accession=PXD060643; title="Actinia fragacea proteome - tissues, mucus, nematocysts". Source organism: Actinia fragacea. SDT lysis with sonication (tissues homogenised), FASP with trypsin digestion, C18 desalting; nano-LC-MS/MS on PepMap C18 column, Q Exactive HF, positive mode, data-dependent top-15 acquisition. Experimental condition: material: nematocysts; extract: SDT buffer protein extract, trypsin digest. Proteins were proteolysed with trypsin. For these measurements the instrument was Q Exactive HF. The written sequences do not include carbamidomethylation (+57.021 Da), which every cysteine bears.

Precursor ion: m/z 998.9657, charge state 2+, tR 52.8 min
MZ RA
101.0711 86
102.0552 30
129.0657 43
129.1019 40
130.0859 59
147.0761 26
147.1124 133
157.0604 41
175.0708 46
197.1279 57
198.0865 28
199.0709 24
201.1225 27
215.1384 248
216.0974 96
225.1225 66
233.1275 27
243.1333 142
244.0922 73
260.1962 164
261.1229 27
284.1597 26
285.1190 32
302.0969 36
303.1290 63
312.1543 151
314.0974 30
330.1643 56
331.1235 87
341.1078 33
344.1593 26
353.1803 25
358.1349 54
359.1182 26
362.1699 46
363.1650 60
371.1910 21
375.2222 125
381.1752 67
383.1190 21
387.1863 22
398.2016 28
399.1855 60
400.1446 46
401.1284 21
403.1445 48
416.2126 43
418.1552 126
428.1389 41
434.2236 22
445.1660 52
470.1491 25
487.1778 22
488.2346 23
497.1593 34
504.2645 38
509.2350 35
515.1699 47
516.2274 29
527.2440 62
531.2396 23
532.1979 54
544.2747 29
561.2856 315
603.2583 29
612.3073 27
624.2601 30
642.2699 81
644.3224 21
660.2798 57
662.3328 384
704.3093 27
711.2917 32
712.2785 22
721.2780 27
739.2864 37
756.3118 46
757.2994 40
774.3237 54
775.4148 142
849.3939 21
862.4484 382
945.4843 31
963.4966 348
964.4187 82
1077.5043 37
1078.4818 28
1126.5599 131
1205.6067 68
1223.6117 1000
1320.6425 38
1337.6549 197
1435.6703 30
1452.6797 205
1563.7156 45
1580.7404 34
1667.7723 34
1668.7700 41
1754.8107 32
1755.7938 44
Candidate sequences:
- Q[Deamidated]LSSQDNPYTSLTGEDIK | 99%
Modifications: deamidation on Q1
Theoretical neutral mass: 1995.9273 Da
Mass error: -5.2 ppm
Explained intensity: 81%
Backbone bonds with an ion: 16 of 17
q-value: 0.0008
Annotated peaks: 101.0711 (imm. Q), 102.0552 (a1), 129.1019 (y1-H2O), 130.0859 (y1-NH3), 147.0761 (int(SS-CO)), 147.1124 (y1), 157.0604 (int(SS-H2O)), 175.0708 (int(SS)), 198.0865 (int(SQ-H2O)), 201.1225 (int(LS)), 215.1384 (a2), 216.0974 (int(SQ)), 225.1225 (b2-H2O), 233.1275 (int(PY-CO)), 243.1333 (b2), 244.0922 (int(QD)), 260.1962 (y2), 261.1229 (int(PY)), 285.1190 (int(SSQ-H2O)), 302.0969 (int(GED)), 303.1290 (int(SSQ)), 312.1543 (b3-H2O), 330.1643 (b3), 331.1235 (int(SQD)), 344.1593 (int(PYT-H2O)), 358.1349 (int(QDN)), 362.1699 (int(PYT)), 375.2222 (y3), 399.1855 (b4-H2O), 403.1445 (int(TGED)), 416.2126 (int(LSSQ)), 418.1552 (int(SSQD)), 445.1660 (int(SQDN)), 504.2645 (y4), 527.2440 (b5-H2O), 561.2856 (y5), 612.3073 (y11^2+), 642.2699 (b6-H2O), 644.3224 (y6-H2O), 660.2798 (b6), 662.3328 (y6), 756.3118 (b7-H2O), 757.2994 (b7-NH3), 774.3237 (b7), 775.4148 (y7), 862.4484 (y8), 945.4843 (y9-H2O), 963.4966 (y9), 1126.5599 (y10), 1205.6067 (y11-H2O), 1223.6117 (y11), 1337.6549 (y12), 1452.6797 (y13), 1563.7156 (y14-NH3), 1580.7404 (y14), 1667.7723 (y15), 1668.7700 (y15 isotope), 1754.8107 (y16)